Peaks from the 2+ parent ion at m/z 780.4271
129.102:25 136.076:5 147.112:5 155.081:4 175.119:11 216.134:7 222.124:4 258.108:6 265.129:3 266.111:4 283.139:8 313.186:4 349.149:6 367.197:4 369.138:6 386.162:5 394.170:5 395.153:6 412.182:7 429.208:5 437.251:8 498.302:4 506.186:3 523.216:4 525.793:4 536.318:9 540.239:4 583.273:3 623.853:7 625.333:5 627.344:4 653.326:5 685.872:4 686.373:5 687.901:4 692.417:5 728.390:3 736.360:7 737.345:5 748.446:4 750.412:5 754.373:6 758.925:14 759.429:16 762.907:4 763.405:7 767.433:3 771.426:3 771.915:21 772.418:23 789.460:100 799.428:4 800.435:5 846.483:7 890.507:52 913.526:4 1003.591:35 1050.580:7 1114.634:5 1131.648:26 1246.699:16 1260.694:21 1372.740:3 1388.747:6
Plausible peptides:
1. [Carbamyl]-KQEQLTPGVVYVR: 0.99
Modifications: carbamylation on the N-terminus
Elemental formula: C69H114N20O21
Matched intensity: 60%
Cleavages seen: 9 of 12
From protein: MKI67 FHA domain-interacting nucleolar phosphoprotein (NIFK, Q9BYG3)
Residues: 38-50
Neutral mass: 1558.840 Da
Fragment matches: imm Y (136.076), int PG (155.081), y1+ (175.119), int QE (258.108), b2-NH3+ (283.139), b3-NH3+ (412.182), b3+ (429.208), y3+ (437.251), y4+ (536.318), b4-NH3+ (540.239), b5-NH3+ (653.326), y12-H2O++ (685.872), y12-H2O++ iso1 (686.373), b6-NH3+ (754.373), p-H2O++ (771.426), p-NH3++ (771.915), p-NH3++ iso1 (772.418), y7+ (789.460), y8+ (890.507), y9+ (1003.591), y10+ (1131.648), y11+ (1260.694), y12+ (1388.747)
Probable co-eluting peptide: PSKPVHLTAFLGYK, 2+, precursor 779.44. Ions: y1+ (147.112), b3+ (313.186), y3+ (367.197), y5+ (627.344), y7+ (799.428)

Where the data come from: The sample was taken from Homo sapiens. Sample conditions: run type: fraction series; strain: HEK293; material: cells; dose: 250 µg peptide; fraction: 06. Protein cleavage by trypsin. Which fragmentation method? HCD.